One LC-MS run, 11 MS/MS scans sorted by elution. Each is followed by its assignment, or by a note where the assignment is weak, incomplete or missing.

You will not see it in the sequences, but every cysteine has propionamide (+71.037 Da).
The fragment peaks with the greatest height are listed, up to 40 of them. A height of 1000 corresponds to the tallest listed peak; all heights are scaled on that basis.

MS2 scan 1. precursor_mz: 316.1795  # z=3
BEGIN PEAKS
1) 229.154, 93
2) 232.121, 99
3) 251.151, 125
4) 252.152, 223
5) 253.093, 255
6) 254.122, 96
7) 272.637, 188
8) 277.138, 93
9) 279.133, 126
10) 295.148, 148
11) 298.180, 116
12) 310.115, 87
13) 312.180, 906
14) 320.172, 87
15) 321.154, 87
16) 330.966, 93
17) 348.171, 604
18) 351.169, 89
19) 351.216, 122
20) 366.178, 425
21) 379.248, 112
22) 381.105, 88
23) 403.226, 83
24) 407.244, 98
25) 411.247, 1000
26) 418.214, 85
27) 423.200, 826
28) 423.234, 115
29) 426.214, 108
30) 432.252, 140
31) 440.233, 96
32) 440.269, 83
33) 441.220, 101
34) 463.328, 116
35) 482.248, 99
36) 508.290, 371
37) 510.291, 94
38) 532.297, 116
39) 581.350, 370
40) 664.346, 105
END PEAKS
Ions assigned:
312.180: y2 +HR
411.247: y3 +V
581.350: y5 +GI
253.093: b2 +HD
366.178: b3 +L
423.200: b4 +G
295.148: y2-17
348.171: b3-18
407.244: internal GIVH
Likeliest peptide: HDLGIVHR 0.98

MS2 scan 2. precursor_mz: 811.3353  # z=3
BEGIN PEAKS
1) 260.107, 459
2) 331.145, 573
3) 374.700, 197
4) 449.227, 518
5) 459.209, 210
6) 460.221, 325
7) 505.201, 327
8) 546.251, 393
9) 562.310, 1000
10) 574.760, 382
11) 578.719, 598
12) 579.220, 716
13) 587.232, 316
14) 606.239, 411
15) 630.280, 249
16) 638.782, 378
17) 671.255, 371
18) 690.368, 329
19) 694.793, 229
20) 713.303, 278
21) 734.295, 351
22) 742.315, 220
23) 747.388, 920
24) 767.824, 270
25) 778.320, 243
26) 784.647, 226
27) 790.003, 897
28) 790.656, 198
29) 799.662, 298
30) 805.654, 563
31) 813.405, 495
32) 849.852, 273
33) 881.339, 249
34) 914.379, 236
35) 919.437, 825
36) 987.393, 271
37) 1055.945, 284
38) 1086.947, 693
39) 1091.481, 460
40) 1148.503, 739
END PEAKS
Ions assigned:
449.227: y4
562.310: y5 +L
690.368: y7 +GA
747.388: y8 +G
919.437: y10 +GD
460.221: y10^2
1091.481: y12 +GD
546.251: y12^2
1148.503: y13 +G
574.760: y13^2
638.782: y14^2 +Q
987.393: y19^2
1086.947: y21^2 +AQ
260.107: b2 +MQ
331.145: b3 +A
459.209: b4 +Q
881.339: b7 +MQM[Dioxidation]
630.280: y14-17^2
767.824: y16-17^2
790.003: parent-64^3
805.654: parent-17^3
Likeliest peptide: MQAQMQM[Dioxidation]QM[Oxidation]QGGDGDGGALGHHV 0.60; or MQAQM[Dioxidation]QMQM[Oxidation]QGGDGDGGALGHHV 0.25; or MQAQM[Dioxidation]QM[Oxidation]QMQGGDGDGGALGHHV 0.05
The fragments leave the site open.

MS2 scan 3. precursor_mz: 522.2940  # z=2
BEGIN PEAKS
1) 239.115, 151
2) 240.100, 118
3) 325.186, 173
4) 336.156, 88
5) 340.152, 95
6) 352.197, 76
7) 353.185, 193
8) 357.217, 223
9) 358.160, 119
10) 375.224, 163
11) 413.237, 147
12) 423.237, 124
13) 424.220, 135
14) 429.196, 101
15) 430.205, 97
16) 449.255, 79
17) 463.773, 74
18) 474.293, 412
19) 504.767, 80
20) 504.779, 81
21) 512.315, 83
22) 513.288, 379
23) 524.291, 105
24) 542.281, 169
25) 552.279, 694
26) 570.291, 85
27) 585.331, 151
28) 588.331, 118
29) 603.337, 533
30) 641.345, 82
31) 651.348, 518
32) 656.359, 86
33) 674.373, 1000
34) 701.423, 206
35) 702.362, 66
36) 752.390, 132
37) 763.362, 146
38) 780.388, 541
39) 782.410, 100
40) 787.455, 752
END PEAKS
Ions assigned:
375.224: y3 +EVK
474.293: y4 +V
603.337: y5 +E
674.373: y6 +A
787.455: y7 +L
570.291: b5
357.217: y3-18
585.331: y5-18
656.359: y6-18
449.255: y8-18^2
239.115: b2-18
240.100: b2-17
352.197: b3-18
353.185: b3-17
423.237: b4-18
424.220: b4-17
552.279: b5-18
651.348: b6-18
780.388: b7-18
513.288: parent-18^2
340.152: internal EVE-18
358.160: internal EVE
413.237: internal LAEV
429.196: internal AEVE
Likeliest peptide: QQLAEVEVK 0.99

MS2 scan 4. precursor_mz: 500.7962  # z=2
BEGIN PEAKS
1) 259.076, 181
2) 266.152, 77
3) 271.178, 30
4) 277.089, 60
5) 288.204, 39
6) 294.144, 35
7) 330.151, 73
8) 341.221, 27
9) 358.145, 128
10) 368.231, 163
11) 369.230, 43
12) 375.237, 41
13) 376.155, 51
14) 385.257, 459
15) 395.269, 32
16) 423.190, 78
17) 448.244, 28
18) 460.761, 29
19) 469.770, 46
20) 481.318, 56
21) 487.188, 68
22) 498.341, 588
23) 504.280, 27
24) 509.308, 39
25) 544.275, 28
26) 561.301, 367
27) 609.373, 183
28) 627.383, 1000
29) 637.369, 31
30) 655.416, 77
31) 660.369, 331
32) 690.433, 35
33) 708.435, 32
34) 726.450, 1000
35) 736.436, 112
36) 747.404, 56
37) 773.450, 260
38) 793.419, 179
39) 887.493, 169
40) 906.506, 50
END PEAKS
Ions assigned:
288.204: y2 +LR
375.237: y3 +S
504.280: y4 +E
561.301: y5 +G
660.369: y6 +V
773.450: y7 +L
887.493: y8 +N
341.221: b3 +INL
271.178: y2-17
544.275: y5-17
Likeliest peptide: INLVGESLR 0.99

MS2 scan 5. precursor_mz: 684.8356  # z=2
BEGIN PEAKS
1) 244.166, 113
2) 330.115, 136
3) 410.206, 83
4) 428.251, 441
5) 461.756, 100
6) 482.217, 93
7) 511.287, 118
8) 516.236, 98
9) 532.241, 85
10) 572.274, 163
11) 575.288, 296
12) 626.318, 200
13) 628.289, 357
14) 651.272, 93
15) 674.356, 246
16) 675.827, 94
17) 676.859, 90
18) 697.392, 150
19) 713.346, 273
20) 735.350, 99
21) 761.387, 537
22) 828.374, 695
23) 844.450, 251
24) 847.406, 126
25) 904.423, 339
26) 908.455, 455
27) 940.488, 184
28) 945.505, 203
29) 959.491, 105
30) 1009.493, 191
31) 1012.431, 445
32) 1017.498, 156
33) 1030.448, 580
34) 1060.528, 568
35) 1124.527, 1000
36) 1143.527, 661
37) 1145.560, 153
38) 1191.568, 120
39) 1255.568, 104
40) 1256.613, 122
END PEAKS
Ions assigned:
244.166: y2 +PK
428.251: y4 +PS
575.288: y5 +M[Oxidation]
674.356: y6 +V
761.387: y7 +S
908.455: y8 +F
1009.493: y9 +T
1124.527: y10 +N[Deamidated]
1255.568: y11 +M
628.289: y11^2
511.287: y5-64
697.392: y7-64
945.505: y9-64
1060.528: y10-64
1191.568: y11-64
675.827: parent-18^2
Likeliest peptide: IMN[Deamidated]TFSVM[Oxidation]PSPK 0.99

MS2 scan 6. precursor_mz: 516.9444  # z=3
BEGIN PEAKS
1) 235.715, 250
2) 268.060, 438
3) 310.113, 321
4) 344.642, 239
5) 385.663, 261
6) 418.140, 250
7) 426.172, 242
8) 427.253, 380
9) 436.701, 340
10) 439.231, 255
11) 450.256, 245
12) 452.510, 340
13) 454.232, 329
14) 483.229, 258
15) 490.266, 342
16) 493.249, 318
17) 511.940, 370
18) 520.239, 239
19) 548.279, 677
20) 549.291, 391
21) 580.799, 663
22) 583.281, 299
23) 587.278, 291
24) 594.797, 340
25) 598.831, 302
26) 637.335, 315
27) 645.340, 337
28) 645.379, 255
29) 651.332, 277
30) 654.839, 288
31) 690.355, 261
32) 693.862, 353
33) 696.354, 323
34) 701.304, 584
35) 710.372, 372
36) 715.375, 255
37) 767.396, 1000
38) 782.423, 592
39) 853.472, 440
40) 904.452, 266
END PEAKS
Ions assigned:
645.379: y5
782.423: y6 +H
853.472: y7 +A
598.831: y10^2 +ETL
583.281: b5
696.354: b6 +L
767.396: b7 +A
904.452: b8 +H
594.797: b10^2 +FH
651.332: b11^2 +L
645.340: y11-18^2
Likeliest peptide: QIE[Dehydrated]ETLAHFHLTK 0.60; or QIEET[Dehydrated]LAHFHLTK 0.20; or QIEE[Dehydrated]TLAHFHLTK 0.10
The fragments leave the site open.

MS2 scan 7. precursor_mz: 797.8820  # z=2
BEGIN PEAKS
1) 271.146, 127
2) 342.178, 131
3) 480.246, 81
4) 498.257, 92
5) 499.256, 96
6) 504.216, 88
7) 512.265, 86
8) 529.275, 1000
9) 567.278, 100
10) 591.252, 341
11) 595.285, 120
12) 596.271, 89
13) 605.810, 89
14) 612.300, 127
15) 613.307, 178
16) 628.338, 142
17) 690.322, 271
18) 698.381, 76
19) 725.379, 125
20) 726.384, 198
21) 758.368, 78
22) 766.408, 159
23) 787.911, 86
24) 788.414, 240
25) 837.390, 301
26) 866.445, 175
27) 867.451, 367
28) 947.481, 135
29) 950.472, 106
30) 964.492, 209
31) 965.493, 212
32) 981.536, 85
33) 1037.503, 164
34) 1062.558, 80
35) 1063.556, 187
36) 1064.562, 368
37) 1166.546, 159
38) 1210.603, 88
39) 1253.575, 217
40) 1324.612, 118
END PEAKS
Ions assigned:
504.216: y4
591.252: y5 +S
690.322: y6 +V
837.390: y7 +F
950.472: y8 +L
1037.503: y9 +S
1166.546: y10 +E
1253.575: y11 +S
1324.612: y12 +A
342.178: b5
758.368: b9
Likeliest peptide: AGAAASESLFVSNHAY 0.99

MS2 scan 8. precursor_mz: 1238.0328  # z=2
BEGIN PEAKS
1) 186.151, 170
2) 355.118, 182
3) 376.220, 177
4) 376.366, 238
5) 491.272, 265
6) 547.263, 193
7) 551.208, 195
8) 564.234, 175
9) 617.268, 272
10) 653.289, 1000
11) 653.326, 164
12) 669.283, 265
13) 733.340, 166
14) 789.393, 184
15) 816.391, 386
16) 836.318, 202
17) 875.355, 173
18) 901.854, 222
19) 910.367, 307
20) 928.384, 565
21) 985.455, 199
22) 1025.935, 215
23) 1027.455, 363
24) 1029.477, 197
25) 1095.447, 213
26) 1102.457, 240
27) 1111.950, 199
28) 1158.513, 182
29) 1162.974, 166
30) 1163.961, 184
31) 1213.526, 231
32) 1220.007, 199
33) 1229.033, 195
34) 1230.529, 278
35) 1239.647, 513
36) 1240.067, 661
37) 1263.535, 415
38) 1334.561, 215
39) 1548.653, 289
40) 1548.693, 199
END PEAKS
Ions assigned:
653.289: y6
928.384: y8 +GW[Dioxidation]
1027.455: y9 +V
376.220: b3 +VYI
653.326: b5 +NY
816.391: b6 +Y
1263.535: b10
1334.561: b11 +A
910.367: y8-18
1229.033: parent-18^2
Likeliest peptide: VYINYYDM[Oxidation]NAANVGW[Dioxidation]NNSTFA 0.40

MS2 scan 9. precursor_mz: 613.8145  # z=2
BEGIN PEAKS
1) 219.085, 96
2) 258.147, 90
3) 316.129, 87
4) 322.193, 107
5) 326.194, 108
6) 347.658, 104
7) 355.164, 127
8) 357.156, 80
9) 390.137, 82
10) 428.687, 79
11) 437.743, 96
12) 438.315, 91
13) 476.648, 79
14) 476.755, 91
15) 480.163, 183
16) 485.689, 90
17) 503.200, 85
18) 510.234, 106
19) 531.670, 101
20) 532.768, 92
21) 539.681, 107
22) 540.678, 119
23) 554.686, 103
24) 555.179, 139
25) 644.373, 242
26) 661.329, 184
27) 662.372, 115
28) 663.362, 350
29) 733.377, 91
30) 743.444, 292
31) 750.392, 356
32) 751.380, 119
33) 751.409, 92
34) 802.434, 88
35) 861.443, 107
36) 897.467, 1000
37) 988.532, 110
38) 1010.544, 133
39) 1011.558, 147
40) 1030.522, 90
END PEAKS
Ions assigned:
322.193: y2 +FR
663.362: y5 +PML
750.392: y6 +S
897.467: y7 +F
1010.544: y8 +I
661.329: b6
733.377: y6-17
Likeliest peptide: SEIFSPMLFR 0.99

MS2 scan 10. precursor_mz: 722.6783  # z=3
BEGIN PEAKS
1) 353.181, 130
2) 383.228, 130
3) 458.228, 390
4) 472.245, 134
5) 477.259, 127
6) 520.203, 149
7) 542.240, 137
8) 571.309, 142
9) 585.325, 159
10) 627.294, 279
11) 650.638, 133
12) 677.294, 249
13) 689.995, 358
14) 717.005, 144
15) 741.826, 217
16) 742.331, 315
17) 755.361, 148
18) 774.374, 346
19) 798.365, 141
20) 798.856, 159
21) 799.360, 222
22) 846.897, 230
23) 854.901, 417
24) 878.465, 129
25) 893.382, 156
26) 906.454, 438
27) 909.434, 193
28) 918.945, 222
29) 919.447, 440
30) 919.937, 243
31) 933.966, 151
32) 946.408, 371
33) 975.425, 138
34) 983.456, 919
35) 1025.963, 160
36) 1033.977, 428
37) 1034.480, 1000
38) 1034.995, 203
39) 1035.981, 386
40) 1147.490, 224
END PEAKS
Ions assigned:
627.294: y5
774.374: y6 +F
946.408: y8 +GD
1147.490: y10 +SN
741.826: y13^2 +E[Cation:Na]AI
798.365: y14^2 +I
854.901: y15^2 +L
918.945: y16^2 +Q
983.456: y17^2 +E
1033.977: y18^2 +T
458.228: b4
571.309: b5 +L
906.454: b8 +IE[Cation:Na]A
878.465: a8
717.005: parent-17^3
742.331: y13^2 13C
919.447: y16^2 13C
1034.480: y18^2 13C
Likeliest peptide: VTEQLIEAISNGDFESYTK with a sodium ion in place of a proton (+21.982 Da); the site is not settled 0.90

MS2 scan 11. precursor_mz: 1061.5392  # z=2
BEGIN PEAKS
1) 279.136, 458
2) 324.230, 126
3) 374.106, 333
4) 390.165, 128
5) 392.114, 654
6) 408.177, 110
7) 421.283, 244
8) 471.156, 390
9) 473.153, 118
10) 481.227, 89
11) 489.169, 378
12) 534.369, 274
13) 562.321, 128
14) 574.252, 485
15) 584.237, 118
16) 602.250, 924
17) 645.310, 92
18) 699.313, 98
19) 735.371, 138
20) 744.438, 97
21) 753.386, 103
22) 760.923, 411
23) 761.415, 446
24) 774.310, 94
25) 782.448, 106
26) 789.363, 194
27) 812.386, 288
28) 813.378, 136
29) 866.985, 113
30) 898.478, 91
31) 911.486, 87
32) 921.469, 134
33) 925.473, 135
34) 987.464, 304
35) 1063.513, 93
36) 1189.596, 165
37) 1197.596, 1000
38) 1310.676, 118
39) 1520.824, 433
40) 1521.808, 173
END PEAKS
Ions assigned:
789.363: y7
987.464: y9 +PT
1197.596: y11 +PL
1310.676: y12 +L
1520.824: y14 +PI
760.923: y14^2
392.114: b3 +[Formyl]-M[Oxidation]ES
489.169: b4 +P
602.250: b5 +I
699.313: b6 +P
812.386: b7 +I
925.473: b8 +L
374.106: b3-18
471.156: b4-18
584.237: b5-18
574.252: a5
324.230: internal IPI
421.283: internal PIPI
534.369: internal PIPIL
Likeliest peptide: [Formyl]-M[Oxidation]ESPIPILPLPTPDAETEK 0.40

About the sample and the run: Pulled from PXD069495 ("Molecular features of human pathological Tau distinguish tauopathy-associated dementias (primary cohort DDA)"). The sample is from Homo sapiens. The sample: material: cerebral cortex; clinical group: chronic traumatic encephalopathy; extract: sarkosyl-insoluble fraction. Proteins were subjected to digestion with trypsin. The data come from timsTOF Pro.